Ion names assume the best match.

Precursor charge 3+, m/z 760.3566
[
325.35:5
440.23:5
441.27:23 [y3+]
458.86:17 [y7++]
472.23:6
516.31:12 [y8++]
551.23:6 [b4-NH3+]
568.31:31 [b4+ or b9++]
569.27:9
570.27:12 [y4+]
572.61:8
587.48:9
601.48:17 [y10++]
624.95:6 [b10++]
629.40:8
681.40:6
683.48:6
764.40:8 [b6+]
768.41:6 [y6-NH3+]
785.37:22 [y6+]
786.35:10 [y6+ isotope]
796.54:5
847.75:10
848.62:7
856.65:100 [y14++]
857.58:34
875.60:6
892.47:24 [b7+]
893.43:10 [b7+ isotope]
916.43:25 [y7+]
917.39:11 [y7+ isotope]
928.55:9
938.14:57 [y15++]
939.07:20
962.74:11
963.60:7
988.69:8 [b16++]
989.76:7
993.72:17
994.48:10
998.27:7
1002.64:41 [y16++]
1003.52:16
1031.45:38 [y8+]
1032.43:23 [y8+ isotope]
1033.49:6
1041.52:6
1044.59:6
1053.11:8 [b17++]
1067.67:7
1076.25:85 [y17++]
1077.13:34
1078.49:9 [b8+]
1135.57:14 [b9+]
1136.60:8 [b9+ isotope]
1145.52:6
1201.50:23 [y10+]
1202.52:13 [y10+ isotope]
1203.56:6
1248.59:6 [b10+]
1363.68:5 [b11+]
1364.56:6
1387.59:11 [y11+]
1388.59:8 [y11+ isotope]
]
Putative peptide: KFEYPVQWGIDMQSEHER [0.99]
Formula: C102H147N27O31S
Monoisotopic mass: 2278.0477 Da
Precursor error: +0.1 ppm
Explained intensity: 70%
Protein: Asparagine--tRNA ligase (asnS, Q6MP15)
Position in protein: 374-391
Species: Bdellovibrio bacteriovorus
Residues whose order the peaks leave open: P5-V6, Q13-S14

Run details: Sample details: organism: Bdellovibrio bacteriovorus; material: cells; extract: sucrose gradient top fraction (soluble cytosolic proteins); method: LTQ Orbitrap Velos, CID, 120 min stepped gradient. The peptides result from digestion with trypsin. Method used for fragmentation: CID. Low-resolution MS/MS; allow 0.5 m/z on fragment masses.